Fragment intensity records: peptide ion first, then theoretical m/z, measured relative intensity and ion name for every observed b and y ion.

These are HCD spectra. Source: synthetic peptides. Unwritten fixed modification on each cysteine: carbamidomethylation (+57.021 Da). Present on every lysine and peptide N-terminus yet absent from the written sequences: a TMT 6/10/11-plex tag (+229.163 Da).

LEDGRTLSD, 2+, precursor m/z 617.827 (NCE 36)
134.045 40 <y1+> / 221.077 250 <y2+> / 334.161 30 <y3+> / 343.254 210 <b1+> / 400.727 290 <b5++> / 451.251 120 <b6++> / 472.297 210 <b2+> / 507.793 90 <b7++> / 551.309 250 <b8++> / 587.324 929 <b3+>
591.310 20 <y5+> / 644.345 90 <b4+> / 648.331 999 <y6+> / 763.358 140 <y7+> / 892.401 170 <y8+>

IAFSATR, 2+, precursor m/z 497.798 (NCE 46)
175.119 999 <y1+> / 276.167 90 <y2+> / 343.254 539 <b1+> / 347.204 80 <y3+> / 414.291 619 <b2+> / 434.236 90 <y4+> / 561.360 430 <b3+> / 581.304 90 <y5+> / 648.392 400 <b4+> / 652.341 250 <y6+>
719.429 80 <b5+>

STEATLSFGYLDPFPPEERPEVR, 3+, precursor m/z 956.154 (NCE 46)
175.119 929 <y1+> / 250.645 40 <y4++> / 274.187 789 <y2+> / 317.202 310 <b1+> / 328.696 70 <y5++> / 393.217 130 <y6++> / 403.230 20 <y3+> / 418.250 240 <b2+> / 500.283 490 <y4+> / 506.265 140 <y8++>
547.292 999 <b3+> / 554.791 340 <y9++> / 618.330 899 <b4+> / 628.325 60 <y10++> / 656.384 70 <y5+> / 676.852 50 <y11++> / 719.377 979 <b5+> / 785.426 60 <y6+> / 832.461 300 <b6+> / 872.439 20 <y14++>
914.469 20 <y7+> / 919.493 310 <b7+> / 1011.522 80 <y8+> / 1066.562 110 <b8+> / 1108.575 70 <y9+> / 1123.583 140 <b9+> / 1286.647 10 <b10+> / 1352.696 30 <y11+>

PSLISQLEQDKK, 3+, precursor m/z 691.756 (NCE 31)
367.270 999 <y2++> / 376.276 202 <y1+> / 414.255 89 <b2+> / 424.784 63 <y3++> / 488.813 303 <y4++> / 527.339 202 <b3+> / 553.335 101 <y5++> / 609.877 89 <y6++> / 640.423 215 <b4+> / 673.906 51 <y7++>
717.422 266 <y8++> / 727.455 76 <b5+> / 733.534 114 <y2+> / 773.964 278 <y9++> / 830.506 114 <y10++> / 848.561 63 <y3+> / 849.496 114 <b11++> / 855.514 164 <b6+> / 874.022 164 <y11++> / 968.598 76 <b7+>
976.619 89 <y4+> / 1097.640 152 <b8+> / 1105.662 89 <y5+> / 1218.746 63 <y6+> / 1340.726 417 <b10+> / 1433.836 63 <y8+>

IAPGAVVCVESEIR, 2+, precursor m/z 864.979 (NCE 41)
175.119 460 <y1+> / 288.203 509 <y2+> / 343.254 999 <b1+> / 414.291 539 <b2+> / 417.246 30 <y3+> / 504.278 280 <y4+> / 511.344 10 <b3+> / 568.366 100 <b4+> / 633.320 50 <y5+> / 639.403 320 <b5+>
658.337 10 <y12++> / 732.389 60 <y6+> / 738.471 280 <b6+> / 837.540 150 <b7+> / 892.419 100 <y7+> / 991.488 120 <y8+> / 997.570 90 <b8+> / 1090.556 60 <y9+> / 1096.639 10 <b9+> / 1161.593 40 <y10+>
1218.615 90 <y11+> / 1225.681 20 <b10+> / 1315.667 410 <y12+> / 1386.705 210 <y13+>

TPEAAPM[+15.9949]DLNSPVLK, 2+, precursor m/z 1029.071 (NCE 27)
331.218 999 <b1+> / 376.276 619 <y1+> / 489.360 270 <y2+> / 557.313 250 <b3+> / 588.428 10 <y3+> / 628.350 290 <b4+> / 679.881 100 <y10++> / 685.481 340 <y4+> / 699.387 729 <b5+> / 715.400 10 <y11++>
772.513 120 <y5+> / 863.966 220 <y14++> / 886.556 80 <y6+> / 943.476 10 <b7+> / 999.640 190 <y7+> / 1058.503 110 <b8+> / 1114.667 20 <y8+> / 1285.630 10 <b10+> / 1358.755 70 <y10+> / 1372.662 20 <b11+>
1429.792 10 <y11+>

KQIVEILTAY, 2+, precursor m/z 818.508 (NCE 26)
182.081 30 <y1+> / 253.118 30 <y2+> / 354.166 40 <y3+> / 467.250 20 <y4+> / 528.845 310 <b5++> / 585.387 629 <b6++> / 587.428 20 <b1+> / 641.929 949 <b7++> / 692.452 999 <b8++> / 715.487 20 <b2+>
727.971 450 <b9++> / 828.571 30 <b3+> / 927.639 50 <b4+> / 1056.682 70 <b5+> / 1169.766 90 <b6+> / 1282.850 100 <b7+> / 1383.898 20 <b8+>

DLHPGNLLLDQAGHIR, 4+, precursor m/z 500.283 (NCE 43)
175.119 240 <y1+> / 213.135 90 <y3++> / 241.645 50 <y4++> / 277.164 20 <y5++> / 288.203 170 <y2+> / 298.174 90 <b3++> / 345.197 460 <b1+> / 346.700 20 <b4++> / 375.211 160 <b5++> / 425.262 90 <y3+>
432.232 999 <b6++> / 458.281 440 <b2+> / 482.283 320 <y4+> / 488.774 480 <b7++> / 545.316 80 <b8++> / 553.320 240 <y5+> / 595.340 659 <b3+> / 659.372 30 <b10++> / 681.379 120 <y6+> / 723.401 10 <b11++>
796.406 100 <y7+> / 863.457 20 <b6+> / 909.490 60 <y8+> / 1022.574 20 <y9+>

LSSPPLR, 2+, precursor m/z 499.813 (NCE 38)
175.119 899 <y1+> / 288.203 20 <y2+> / 343.254 190 <b1+> / 385.256 30 <y3+> / 430.286 180 <b2+> / 482.309 220 <y4+> / 517.318 999 <b3+> / 569.341 70 <y5+> / 614.371 30 <b4+> / 656.373 260 <y6+>
711.424 20 <b5+> / 824.508 120 <b6+>

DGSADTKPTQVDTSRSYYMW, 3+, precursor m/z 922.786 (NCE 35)
205.097 257 <y1+> / 336.138 114 <y2+> / 345.197 885 <b1+> / 402.219 86 <b2+> / 489.251 114 <b3+> / 560.288 114 <b4+> / 567.314 885 <b7++> / 615.840 57 <b8++> / 666.364 114 <b9++> / 675.315 999 <b5+>
730.393 342 <b10++> / 776.362 114 <b6+> / 779.927 143 <b11++> / 837.441 514 <b12++> / 931.481 86 <b14++> / 1046.522 371 <y15++> / 1093.477 428 <y8+> / 1133.620 86 <b7+> / 1211.581 143 <y19++> / 1633.732 228 <y13+>

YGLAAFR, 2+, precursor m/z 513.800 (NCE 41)
175.119 729 <y1+> / 322.187 80 <y2+> / 393.234 170 <b1+> / 450.255 310 <b2+> / 464.262 70 <y4+> / 563.339 609 <b3+> / 577.346 40 <y5+> / 634.376 999 <b4+> / 705.413 340 <b5+>